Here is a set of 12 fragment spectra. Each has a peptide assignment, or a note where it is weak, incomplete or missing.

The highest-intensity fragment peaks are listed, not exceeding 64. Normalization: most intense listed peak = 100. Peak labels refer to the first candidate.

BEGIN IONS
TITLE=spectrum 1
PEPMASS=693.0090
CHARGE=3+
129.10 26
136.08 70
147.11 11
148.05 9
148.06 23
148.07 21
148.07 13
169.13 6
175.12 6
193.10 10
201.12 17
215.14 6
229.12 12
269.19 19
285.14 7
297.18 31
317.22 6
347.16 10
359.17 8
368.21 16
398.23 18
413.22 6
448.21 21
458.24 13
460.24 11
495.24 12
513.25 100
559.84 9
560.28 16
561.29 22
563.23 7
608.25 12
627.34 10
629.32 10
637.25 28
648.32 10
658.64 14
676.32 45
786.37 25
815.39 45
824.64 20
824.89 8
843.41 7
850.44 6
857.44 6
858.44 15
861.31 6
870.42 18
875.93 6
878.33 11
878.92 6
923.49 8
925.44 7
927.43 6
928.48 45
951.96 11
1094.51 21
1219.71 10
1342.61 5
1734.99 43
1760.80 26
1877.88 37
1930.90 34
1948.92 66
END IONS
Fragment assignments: y1-H2O = 129.10, y1 = 147.11, y3 = 317.22, y6 2+ = 368.21, b6 = 627.34, y7 = 850.44, b8 = 870.42, y9 = 1094.51, b12 = 1342.61, b15 = 1760.80, y16 = 1877.88, b17 = 1930.90, y17 = 1948.92
Candidate sequences:
  KAGT[+27.9949]QIENIDEDFRDGLK (fair)

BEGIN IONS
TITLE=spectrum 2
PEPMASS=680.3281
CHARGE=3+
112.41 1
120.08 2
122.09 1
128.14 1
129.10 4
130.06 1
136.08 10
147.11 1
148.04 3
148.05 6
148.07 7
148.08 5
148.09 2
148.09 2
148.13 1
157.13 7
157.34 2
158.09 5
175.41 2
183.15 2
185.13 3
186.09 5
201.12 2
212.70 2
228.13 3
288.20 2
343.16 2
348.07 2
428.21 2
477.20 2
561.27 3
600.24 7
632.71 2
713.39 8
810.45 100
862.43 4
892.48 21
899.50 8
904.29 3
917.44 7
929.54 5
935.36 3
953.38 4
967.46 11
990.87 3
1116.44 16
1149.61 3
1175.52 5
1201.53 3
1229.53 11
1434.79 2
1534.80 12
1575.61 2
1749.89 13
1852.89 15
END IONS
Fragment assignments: -
Candidate sequences: unassigned

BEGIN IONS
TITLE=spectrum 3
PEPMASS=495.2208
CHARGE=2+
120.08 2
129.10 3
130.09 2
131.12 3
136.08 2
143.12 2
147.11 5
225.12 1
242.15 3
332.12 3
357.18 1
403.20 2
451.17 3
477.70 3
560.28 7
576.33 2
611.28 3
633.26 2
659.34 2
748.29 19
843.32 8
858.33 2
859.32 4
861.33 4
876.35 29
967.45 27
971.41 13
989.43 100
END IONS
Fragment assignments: y1-H2O = 129.10, y1-NH3 = 130.09, immonium Y = 136.08, y1 = 147.11, b2-NH3 = 225.12, b2 = 242.15, b3 = 357.18, y4 = 633.26, y5 = 748.29, b6 = 843.32, y6-H2O = 858.33, y6-NH3 = 859.32, y6 = 876.35, p = 989.43
Candidate sequences:
  IQDWYDK + a sodium ion in place of a proton (+21.982 Da) (site open) (good)

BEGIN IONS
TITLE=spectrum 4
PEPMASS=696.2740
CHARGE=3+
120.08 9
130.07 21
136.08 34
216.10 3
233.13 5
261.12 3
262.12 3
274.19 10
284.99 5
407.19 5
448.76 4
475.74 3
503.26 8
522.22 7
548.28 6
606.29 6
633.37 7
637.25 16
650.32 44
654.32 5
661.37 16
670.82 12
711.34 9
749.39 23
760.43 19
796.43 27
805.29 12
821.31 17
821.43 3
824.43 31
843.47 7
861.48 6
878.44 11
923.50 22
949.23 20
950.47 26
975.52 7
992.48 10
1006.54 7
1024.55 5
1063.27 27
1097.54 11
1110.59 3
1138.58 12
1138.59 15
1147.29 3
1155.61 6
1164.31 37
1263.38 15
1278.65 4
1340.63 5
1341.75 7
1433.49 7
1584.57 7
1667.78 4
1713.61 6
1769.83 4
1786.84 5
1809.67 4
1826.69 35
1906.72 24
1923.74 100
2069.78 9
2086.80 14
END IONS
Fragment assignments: -
Candidate sequences: not identified

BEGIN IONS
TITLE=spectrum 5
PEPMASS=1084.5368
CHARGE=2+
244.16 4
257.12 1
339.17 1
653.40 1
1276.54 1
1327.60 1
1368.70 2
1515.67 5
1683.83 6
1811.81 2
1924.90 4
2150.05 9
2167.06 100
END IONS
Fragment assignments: y2 = 244.16, b3-H2O = 339.17, y6 = 653.40, b11 = 1276.54, y13 = 1368.70, b14 = 1515.67, y16 = 1683.83, b17 = 1811.81, b18 = 1924.90
Candidate sequences:
  EVQQPSMPVEEPAAPAQLPK with a sodium ion in place of a proton (+21.982 Da); the site is not settled (tentative)

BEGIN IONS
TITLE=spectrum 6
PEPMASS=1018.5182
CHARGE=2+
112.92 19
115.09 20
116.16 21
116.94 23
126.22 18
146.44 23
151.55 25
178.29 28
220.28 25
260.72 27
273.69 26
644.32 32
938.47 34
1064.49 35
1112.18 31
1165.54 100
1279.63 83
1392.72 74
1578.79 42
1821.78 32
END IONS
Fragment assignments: y9 = 938.47, y13 = 1392.72
Candidate sequences:
  ETEPVSVQKVPAPPGSPC[+57.0215]R with an M+1 precursor (speculative)

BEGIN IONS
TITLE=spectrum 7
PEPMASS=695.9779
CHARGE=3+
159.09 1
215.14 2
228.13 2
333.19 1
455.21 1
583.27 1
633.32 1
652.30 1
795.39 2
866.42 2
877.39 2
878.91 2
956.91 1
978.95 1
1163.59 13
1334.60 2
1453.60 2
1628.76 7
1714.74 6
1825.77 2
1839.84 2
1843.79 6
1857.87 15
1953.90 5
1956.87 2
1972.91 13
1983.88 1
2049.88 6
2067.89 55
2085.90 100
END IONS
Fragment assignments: a2 = 215.14, y5 = 633.32, y7 = 877.39, y16 2+ = 978.95, y11 = 1334.60, b12 = 1453.60, y15-H2O = 1825.77, y15 = 1843.79, y16 = 1956.87, p = 2085.90
Candidate sequences:
  ELETQISELQEDLESER, carrying a potassium ion in place of a proton (+37.956 Da) at an undetermined site (tentative)

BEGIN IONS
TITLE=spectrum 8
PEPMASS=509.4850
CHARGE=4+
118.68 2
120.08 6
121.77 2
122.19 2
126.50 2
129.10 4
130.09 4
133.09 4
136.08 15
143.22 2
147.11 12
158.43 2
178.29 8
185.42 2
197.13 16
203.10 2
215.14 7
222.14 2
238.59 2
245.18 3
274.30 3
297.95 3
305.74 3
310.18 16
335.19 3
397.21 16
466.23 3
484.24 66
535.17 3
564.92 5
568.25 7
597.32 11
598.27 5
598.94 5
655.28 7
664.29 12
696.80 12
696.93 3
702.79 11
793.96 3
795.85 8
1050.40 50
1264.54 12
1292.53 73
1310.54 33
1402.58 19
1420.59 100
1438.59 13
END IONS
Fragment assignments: y1-H2O = 129.10, y1-NH3 = 130.09, immonium Y = 136.08, y1 = 147.11, internal TT = 203.10, a2 = 215.14, y2 = 310.18, y3 = 397.21, y4-H2O = 466.23, y4 = 484.24, y5 = 597.32, y13 2+ = 795.85, b9-H2O = 1050.40, b11-H2O = 1292.53, b11 = 1310.54, b12-H2O = 1420.59, b12 = 1438.59
Candidate sequences:
  ELTTEIDNNIEQISSYK, carrying a calcium ion in place of two protons (+37.947 Da) at an undetermined site (tentative)

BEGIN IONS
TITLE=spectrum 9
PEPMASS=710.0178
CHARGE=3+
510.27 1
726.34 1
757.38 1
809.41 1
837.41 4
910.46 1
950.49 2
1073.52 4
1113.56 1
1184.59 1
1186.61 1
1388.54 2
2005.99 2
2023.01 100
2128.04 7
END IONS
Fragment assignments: y4 = 510.27, y6 = 726.34, y8 = 910.46, y9 = 1073.52, y10 = 1186.61, p = 2128.04
Candidate sequences:
  [+57.0215]-RHEMPPHIYAITDTAYR (speculative)
  RHEMPPH[+57.0215]IYAITDTAYR (speculative)
  RH[+57.0215]EMPPHIYAITDTAYR (speculative)
These differ only in where the modification sits.

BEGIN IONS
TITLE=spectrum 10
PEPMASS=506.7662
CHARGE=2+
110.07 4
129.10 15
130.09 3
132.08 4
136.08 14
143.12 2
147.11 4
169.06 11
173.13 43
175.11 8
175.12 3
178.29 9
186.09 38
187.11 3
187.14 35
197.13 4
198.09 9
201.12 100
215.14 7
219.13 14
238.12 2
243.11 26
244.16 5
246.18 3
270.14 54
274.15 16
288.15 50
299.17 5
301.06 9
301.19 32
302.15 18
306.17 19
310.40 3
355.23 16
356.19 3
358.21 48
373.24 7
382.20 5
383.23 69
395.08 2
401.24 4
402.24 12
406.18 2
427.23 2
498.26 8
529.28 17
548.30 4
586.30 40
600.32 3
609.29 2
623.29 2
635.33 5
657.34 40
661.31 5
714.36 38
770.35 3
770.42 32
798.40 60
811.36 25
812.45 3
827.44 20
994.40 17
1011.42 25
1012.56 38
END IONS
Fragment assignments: y1-H2O = 129.10, y1-NH3 = 130.09, y1 = 147.11, b2-NH3 = 169.06, b2 = 186.09, y2-NH3 = 187.11, b3 = 299.17, y3 = 301.19, b4 = 356.19, b5 = 427.23, y5 = 586.30, y6 = 657.34, y7 = 714.36, y8 = 827.44
Candidate sequences:
  GQIGAPM[+57.0215]PGK (fair)

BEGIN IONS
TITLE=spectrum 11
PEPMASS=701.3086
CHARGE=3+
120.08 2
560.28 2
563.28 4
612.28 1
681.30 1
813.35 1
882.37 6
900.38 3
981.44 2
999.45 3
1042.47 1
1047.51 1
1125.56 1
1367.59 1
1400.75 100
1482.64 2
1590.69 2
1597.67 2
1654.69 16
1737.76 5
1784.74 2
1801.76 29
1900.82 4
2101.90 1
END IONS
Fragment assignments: immonium F = 120.08, y9 = 1042.47, y12 = 1482.64, y14-CH4SO = 1590.69, y13 = 1597.67, y14 = 1654.69, y15-CH4SO = 1737.76, y15-NH3 = 1784.74, y15 = 1801.76, y16 = 1900.82, p = 2101.90
Candidate sequences:
  GGSVFGDNYYHEDGGM[+15.9949]KPR (fair)
  M[+15.9949]WTKGDFNKYTC[+57.0215]DTYR (speculative)
Different peptides fit this precursor.

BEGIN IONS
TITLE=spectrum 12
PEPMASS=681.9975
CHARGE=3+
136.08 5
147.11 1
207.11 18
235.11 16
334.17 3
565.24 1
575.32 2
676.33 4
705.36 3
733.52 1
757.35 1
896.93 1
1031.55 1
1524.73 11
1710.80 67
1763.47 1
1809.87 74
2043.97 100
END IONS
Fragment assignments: immonium Y = 136.08, y1 = 147.11, a2 = 207.11, b2 = 235.11, b3 = 334.17, y4 = 575.32, p-NH3 3+ = 676.33, y11 2+ = 705.36, y14-NH3 2+ = 896.93, y12 = 1524.73, y13 = 1710.80, y14 = 1809.87, p = 2043.97
Candidate sequences:
  AYVWDNNKDLVEWLEK with a sodium ion in place of a proton (+21.982 Da) (unlocalised) (tentative)

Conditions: The specimen is from Mus musculus. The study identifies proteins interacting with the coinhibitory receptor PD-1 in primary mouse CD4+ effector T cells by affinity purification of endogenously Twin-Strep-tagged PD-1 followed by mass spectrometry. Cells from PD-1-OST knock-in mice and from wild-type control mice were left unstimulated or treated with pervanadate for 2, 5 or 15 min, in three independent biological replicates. Short-term expanded CD4+ T cells were lysed in n-dodecyl-β-maltoside buffer. Affinity purification was on Strep-Tactin beads with D-biotin elution, then tryptic digestion. Analysis was on an Orbitrap Fusion Lumos using DDA HCD for the spectral library and SWATH-MS for quantification. Protein cleavage by trypsin. Data were collected on Orbitrap Fusion Lumos. Fragment peaks have been charge-reduced to 1+ wherever their charge could be determined.